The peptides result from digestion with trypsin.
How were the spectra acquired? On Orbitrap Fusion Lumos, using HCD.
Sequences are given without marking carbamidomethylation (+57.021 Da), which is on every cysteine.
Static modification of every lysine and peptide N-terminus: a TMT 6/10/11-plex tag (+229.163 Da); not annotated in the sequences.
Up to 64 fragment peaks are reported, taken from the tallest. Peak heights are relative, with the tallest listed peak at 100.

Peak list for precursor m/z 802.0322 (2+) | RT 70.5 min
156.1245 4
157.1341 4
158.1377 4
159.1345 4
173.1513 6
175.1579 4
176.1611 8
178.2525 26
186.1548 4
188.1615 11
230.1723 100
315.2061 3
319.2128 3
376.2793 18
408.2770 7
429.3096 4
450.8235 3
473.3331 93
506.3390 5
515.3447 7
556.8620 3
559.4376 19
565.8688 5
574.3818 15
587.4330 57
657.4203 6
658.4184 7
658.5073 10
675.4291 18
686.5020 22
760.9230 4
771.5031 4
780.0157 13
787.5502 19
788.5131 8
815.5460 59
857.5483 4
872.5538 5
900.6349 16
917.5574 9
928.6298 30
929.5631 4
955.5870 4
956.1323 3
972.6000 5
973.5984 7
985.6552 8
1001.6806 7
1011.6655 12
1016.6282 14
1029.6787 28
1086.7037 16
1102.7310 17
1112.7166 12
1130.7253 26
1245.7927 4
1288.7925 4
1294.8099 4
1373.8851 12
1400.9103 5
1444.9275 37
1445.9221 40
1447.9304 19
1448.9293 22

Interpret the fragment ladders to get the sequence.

For the precursor at m/z 802.0322 in charge state 2+, the neutral mass is 1602.050 Da.

y ladder as read from the C-terminus, with water plus a proton (19.018) as the base:
y1 376.2793: +357.2615 = K(+229.16)
y2 473.3331: +97.0538 = P
y3 574.3818: +101.0487 = T
y4 675.4291: +101.0473 = T
y5 788.5131: +113.0840 = L/I
y6 917.5574: +129.0443 = E
y7 1016.6282: +99.0708 = V
From the final y ion to the full peptide (MH+): 586.43 = K(+229.16) with the terminal +229.16

With a proton (1.007) as the starting point, the b ladder from the N-terminus reads:
b1 587.4330: +586.4257 = K(+229.16) with the terminal +229.16
b2 686.5020: +99.0690 = V
b3 815.5460: +129.0440 = E
b4 928.6298: +113.0838 = L/I
b5 1029.6787: +101.0489 = T
b6 1130.7253: +101.0466 = T
What is left from the last b ion to MH+ less water: 454.32 = a gap that could be K(+229.16) + P

With a calculated mass of 1602.032 Da, KVEITTPK is the matched peptide. The masses do not tell L from I, so that choice is not read from the ladders.

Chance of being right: 99%
Peak annotations:
- tag ion, 230.1723
- y1, 376.2793
- y2, 473.3331
- b5-18(2+), 506.3390
- b5(2+), 515.3447
- b6-18(2+), 556.8620
- a1, 559.4376
- b6(2+), 565.8688
- y3, 574.3818
- b1, 587.4330
- y4-18, 657.4203
- a2, 658.5073
- y4, 675.4291
- b2, 686.5020
- a3, 787.5502
- y5, 788.5131
- b3, 815.5460
- a4, 900.6349
- y6, 917.5574
- b4, 928.6298
- a5, 1001.6806
- b5-18, 1011.6655
- y7, 1016.6282
- b5, 1029.6787
- a6, 1102.7310
- b6-18, 1112.7166
- b6, 1130.7253